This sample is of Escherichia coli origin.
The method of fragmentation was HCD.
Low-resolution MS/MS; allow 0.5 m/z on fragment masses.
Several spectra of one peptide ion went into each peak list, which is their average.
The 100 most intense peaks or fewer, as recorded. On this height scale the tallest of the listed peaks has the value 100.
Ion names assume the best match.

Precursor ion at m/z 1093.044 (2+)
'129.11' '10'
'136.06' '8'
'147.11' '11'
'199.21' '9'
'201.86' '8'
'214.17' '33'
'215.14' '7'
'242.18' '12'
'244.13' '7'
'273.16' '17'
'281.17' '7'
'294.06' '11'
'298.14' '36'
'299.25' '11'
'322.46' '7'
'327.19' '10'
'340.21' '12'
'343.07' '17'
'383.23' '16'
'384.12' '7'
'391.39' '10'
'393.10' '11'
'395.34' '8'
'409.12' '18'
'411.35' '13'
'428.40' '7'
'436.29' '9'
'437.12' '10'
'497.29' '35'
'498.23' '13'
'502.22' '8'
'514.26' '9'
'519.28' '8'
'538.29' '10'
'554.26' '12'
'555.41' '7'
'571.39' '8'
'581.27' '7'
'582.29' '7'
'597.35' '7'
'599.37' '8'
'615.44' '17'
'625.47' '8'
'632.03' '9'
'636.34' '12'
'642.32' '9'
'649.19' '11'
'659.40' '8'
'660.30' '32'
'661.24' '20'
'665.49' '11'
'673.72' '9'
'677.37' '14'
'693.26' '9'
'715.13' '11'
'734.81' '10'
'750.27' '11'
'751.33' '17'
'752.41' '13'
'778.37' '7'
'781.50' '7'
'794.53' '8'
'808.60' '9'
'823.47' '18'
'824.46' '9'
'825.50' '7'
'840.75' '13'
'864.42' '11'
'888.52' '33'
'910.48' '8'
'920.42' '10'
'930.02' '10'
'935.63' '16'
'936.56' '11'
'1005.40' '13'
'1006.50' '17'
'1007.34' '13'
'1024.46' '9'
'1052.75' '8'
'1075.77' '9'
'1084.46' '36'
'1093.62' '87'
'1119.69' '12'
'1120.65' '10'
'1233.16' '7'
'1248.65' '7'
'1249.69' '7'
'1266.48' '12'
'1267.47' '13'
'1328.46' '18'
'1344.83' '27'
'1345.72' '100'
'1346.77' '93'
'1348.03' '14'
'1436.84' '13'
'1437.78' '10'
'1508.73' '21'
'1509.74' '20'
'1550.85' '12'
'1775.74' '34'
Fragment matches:
ion	m/z
y1+	147.11
y2+	294.06
y3+	409.12
y4+	538.29
y6+	751.33
y7+	864.42
y9+	1006.50
y10+	1119.69
y11+	1248.65
y12+	1345.72
y13+	1508.73
b2+	242.18
b3+	343.07
b5+	514.26
b6+	677.37
y1-H2O+	129.11
b4-NH3+	383.23
b5-NH3+	497.29
b6-H2O+	659.40
b6-NH3+	660.30
b7-NH3+	823.47
b8-NH3+	920.42
a2+	214.17
Imm-Y	136.06
b5-NH3+ M+1	498.23
b7-NH3+ M+1	824.46
y9+ M+1	1007.34
y10+ M+1	1120.65
y12+ M+1	1346.77
y13+ M+1	1509.74
Best hit: QITGNYYPELAALNVEN[+0.9840]FK, leaning, 80%; or QITGNYYPELAALN[+0.9840]VENFK, doubtful, 20%
Source protein: Outer membrane protein TolC (tolC, P02930); Protein positions: 206-224; Taxon: Escherichia coli